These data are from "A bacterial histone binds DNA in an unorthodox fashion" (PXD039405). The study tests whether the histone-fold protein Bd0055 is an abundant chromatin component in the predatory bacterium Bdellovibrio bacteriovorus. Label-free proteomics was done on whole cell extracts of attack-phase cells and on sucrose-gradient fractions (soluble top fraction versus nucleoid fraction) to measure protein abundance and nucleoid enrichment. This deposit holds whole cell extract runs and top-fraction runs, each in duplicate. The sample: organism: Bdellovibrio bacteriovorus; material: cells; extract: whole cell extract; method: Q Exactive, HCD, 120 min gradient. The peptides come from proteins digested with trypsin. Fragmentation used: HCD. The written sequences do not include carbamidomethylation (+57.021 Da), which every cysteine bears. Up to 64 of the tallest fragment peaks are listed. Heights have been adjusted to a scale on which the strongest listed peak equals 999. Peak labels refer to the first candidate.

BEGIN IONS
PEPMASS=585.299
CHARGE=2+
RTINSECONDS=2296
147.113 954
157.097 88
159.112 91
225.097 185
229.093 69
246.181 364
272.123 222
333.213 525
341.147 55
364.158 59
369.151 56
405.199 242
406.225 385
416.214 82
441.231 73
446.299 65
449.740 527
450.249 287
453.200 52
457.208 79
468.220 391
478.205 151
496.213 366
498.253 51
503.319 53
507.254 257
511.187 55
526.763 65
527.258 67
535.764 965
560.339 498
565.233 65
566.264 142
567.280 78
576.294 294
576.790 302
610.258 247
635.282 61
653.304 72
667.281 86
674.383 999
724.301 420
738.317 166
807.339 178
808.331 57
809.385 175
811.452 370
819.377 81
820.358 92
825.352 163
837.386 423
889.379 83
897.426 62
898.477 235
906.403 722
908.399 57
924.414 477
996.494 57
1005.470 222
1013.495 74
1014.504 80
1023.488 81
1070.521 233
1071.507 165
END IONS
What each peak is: 147.113 y1, 246.181 y2, 333.213 y3, 446.299 y4, 503.319 y5, 560.339 y6, 674.383 y7, 406.225 y8++, 898.477 y9, 449.740 y9++, 1013.495 y10, 507.254 y10++, 1070.521 y11, 535.764 y11++, 157.097 b2, 272.123 b3, 496.213 b5, 610.258 b6, 667.281 b7, 724.301 b8, 837.386 b9, 924.414 b10, 1023.488 b11, 441.231 y9-NH3++, 498.253 y10-H2O++, 526.763 y11-H2O++, 527.258 y11-NH3++, 341.147 b4-H2O, 478.205 b5-H2O, 819.377 b9-H2O, 820.358 b9-NH3, 906.403 b10-H2O, 1005.470 b11-H2O, 468.220 a5, 809.385 a9, 576.294 prec-H2O++, 576.790 prec-NH3++, 225.097 SH internal, 229.093 NGG internal, 1014.504 y10 iso1
Leading candidate: VGDSHNGGISVK
Probability correct: 99%
PTMs: none; Intensity explained: 81%; Cleavages seen: 11 of 11; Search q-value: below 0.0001; Protein match: YCE I like family protein (Bd2001, Q6MLK7); Residues: 40-51